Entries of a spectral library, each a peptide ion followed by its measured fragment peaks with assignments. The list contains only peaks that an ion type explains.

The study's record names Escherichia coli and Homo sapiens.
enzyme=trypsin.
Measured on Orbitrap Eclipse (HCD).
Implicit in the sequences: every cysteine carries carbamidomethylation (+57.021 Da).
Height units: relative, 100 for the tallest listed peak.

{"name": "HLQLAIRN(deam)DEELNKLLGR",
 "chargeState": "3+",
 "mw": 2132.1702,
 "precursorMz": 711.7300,
 "mz": [110.071,175.119,223.155,251.150,361.199,416.762,474.275,531.790,705.728,706.059,813.530,821.450,877.992,933.017,933.511,942.021,998.563,1071.614,1186.641,1301.666],
 "intensity": [33,15,43,54,10,6,27,7,14,25,6,12,23,10,30,100,53,12,39,8],
 "ann": ["imm. H","y1","a2","b2","b3-H2O","b7(2+)","b8(2+)","b9(2+)","prec-H2O(3+)","prec-NH3(3+)","y7","y14(2+)","y15(2+)","y16-H2O(2+)","y16-NH3(2+)","y16(2+)","y17(2+)","y9","y10","y11"]}
Match probability: 0.99

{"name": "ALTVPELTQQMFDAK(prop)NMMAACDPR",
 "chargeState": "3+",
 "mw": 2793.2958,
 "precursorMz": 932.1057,
 "mz": [120.081,157.133,175.119,185.128,227.103,268.166,272.172,286.176,299.172,340.187,357.250,367.234,385.245,441.235,547.231,569.293,618.268,689.305,697.353,820.346,951.386,1065.431,1080.519,1249.554,1320.588,1435.619],
 "intensity": [10,10,13,10,7,39,100,21,5,7,4,20,5,4,7,6,14,19,8,20,10,20,5,6,5,5],
 "ann": ["imm. F","a2","y1","b2","internal PE","b3-H2O","y2","b3","internal K(prop)N","internal PEL","a4","b4-H2O","b4","internal PELT","y4","internal PELTQ","y5","y6","internal PELTQQ","y7","y8","y9","b19-NH3(2+)","y10","y11","y12"]}
Match probability: 0.90